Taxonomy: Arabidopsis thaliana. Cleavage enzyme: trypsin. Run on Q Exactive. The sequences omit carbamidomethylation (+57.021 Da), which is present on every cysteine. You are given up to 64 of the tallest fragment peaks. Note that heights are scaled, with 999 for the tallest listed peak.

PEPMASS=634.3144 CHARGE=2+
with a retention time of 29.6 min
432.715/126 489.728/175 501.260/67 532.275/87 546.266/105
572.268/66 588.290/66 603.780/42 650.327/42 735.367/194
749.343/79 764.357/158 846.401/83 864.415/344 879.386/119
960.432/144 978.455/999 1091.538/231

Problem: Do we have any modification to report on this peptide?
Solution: No.

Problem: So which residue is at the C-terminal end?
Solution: It is alanine (A).

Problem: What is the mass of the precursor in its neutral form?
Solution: The neutral mass is 1266.614 Da, from (m/z − 1.00728) × 2.

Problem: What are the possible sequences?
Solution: {"VDKSASFENISA": "firm, 99%"}

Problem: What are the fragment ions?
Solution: {"b5": 501.26, "b6": 588.29, "b7": 735.37, "b8": 864.42, "b8++": 432.72, "b9": 978.46, "b9++": 489.73, "b10": 1091.54, "b10++": 546.27, "y7-H2O": 749.34, "b8-H2O": 846.40, "b9-H2O": 960.43}

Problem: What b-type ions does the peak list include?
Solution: b5, b6, b7, b8, b9 and b10.

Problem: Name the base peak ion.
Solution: m/z 978.455 is assigned as b9, that is, the first 9 residues (VDKSASFEN), charge 1+.

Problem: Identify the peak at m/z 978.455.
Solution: The ion b9 gives the peak at m/z 978.455; it corresponds to the first 9 residues (VDKSASFEN), charge 1+.

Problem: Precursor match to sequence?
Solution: Theory gives m/z 634.3119; the error is then +4.0 ppm.